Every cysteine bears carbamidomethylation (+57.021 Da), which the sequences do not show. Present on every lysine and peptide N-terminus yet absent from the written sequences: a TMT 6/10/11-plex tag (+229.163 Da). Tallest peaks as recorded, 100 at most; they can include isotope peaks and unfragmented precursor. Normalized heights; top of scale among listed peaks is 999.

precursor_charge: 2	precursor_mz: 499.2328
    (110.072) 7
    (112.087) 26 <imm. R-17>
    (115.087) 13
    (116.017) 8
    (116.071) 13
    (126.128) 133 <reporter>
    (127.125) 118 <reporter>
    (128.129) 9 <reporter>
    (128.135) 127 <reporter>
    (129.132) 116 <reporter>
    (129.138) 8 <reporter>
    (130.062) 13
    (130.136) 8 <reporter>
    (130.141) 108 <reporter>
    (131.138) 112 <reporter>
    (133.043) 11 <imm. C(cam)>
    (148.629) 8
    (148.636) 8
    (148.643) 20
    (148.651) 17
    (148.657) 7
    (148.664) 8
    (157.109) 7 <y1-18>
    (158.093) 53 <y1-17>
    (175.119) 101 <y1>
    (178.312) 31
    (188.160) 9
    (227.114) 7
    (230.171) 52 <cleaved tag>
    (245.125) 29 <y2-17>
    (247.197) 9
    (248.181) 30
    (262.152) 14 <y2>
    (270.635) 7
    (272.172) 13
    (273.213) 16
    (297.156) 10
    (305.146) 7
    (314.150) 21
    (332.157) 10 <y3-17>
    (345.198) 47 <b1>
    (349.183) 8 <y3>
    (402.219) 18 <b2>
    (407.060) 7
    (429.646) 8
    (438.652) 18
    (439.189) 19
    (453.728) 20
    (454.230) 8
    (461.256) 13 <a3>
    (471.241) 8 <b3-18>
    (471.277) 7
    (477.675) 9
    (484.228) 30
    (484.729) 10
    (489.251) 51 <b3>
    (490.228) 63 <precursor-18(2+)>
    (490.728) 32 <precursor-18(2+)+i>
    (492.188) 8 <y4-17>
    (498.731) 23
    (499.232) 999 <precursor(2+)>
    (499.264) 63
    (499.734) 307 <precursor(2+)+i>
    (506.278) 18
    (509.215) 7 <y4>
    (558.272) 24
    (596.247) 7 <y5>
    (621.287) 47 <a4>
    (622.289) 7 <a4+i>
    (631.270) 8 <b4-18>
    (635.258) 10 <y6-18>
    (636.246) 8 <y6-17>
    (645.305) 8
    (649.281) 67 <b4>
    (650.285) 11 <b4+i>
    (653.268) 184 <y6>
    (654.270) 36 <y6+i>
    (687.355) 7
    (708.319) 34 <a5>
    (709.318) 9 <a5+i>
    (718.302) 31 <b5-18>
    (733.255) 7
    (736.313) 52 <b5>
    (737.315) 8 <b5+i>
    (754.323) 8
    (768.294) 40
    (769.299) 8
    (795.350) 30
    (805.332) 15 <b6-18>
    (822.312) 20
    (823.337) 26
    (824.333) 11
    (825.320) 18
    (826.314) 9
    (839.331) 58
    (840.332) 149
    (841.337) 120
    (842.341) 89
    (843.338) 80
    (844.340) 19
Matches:
#1 DGSCSSR	99%
Mods: only the fixed ones; Chemical formula: C34[13C]4H65N12[15N]O16S; Monoisotopic mass: 996.4497 Da; Backbone bonds with an ion: 6 of 6; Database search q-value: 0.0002; Neutral mass: 996.451 Da

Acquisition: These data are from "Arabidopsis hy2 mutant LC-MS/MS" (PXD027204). This one is from Arabidopsis thaliana. Recorded for this sample: strain: Col-4; material: seedlings; genotype: wild type; medium: half-strength Murashige and Skoog, 1% sucrose, agar; fraction: 5. Enzyme used for proteolysis: trypsin. Fragmentation was carried out by HCD, with Orbitrap Fusion Lumos as the instrument.